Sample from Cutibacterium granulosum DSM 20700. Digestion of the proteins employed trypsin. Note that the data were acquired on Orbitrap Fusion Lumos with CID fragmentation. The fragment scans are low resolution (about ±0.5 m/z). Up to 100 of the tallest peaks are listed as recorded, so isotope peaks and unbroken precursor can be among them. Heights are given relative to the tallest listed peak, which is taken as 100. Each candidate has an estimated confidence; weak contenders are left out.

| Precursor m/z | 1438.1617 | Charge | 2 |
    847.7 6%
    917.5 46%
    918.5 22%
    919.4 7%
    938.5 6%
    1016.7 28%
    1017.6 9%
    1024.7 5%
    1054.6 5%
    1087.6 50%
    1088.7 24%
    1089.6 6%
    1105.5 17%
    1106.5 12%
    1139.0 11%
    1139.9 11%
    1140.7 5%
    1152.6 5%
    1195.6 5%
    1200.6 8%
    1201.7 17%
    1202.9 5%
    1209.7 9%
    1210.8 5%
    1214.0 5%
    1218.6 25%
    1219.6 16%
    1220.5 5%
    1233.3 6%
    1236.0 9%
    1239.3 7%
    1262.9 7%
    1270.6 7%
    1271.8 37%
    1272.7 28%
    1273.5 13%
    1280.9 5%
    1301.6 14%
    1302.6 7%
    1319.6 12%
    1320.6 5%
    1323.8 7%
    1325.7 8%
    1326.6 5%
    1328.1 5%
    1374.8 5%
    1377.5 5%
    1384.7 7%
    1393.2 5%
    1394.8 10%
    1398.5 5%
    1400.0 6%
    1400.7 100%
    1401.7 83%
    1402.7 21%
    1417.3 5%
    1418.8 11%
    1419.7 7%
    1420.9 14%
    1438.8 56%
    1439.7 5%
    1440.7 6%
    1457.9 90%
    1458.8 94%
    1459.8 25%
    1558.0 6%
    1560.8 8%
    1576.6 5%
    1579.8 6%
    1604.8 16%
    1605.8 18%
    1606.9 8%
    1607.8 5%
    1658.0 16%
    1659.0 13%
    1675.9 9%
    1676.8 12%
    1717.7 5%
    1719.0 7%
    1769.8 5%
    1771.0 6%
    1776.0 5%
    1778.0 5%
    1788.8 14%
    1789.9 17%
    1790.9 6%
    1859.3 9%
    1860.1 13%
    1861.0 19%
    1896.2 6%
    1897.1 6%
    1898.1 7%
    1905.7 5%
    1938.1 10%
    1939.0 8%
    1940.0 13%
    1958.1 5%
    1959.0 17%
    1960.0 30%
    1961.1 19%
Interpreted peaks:
y9: 917.5
y10: 1016.7
y11: 1087.6
y13: 1271.8
y14: 1457.9
y16: 1658.0
b8: 919.4
b9: 1105.5
b10: 1218.6
b11: 1319.6
b12: 1418.8
b13: 1604.8
b14: 1675.9
b15: 1788.8
b16: 1860.1
b17: 1959.0
y18-NH3: 1940.0
b10-H2O: 1200.6
b11-H2O: 1301.6
b12-H2O: 1400.7
y9 M+1: 918.5
y10 M+1: 1017.6
y11 M+1: 1088.7
b9 M+1: 1106.5
b10 M+1: 1219.6
y13 M+1: 1272.7
b11 M+1: 1320.6
b12-H2O M+1: 1401.7
b12 M+1: 1419.7
y14 M+1: 1458.8
b13 M+1: 1605.8
y16 M+1: 1659.0
b15 M+1: 1789.9
Candidate: (-17.03)-QDPFDSMDWLTVWALAVNEENAAGGR, 90%
Modifications: cyclisation to pyroglutamate on the N-terminus
Calculated monoisotopic mass: 2874.2919 Da
Precursor mass error: +5.9 ppm
Matched intensity: 61%
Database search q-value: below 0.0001
Taxon: Cutibacterium granulosum
Measured neutral mass: 2874.309 Da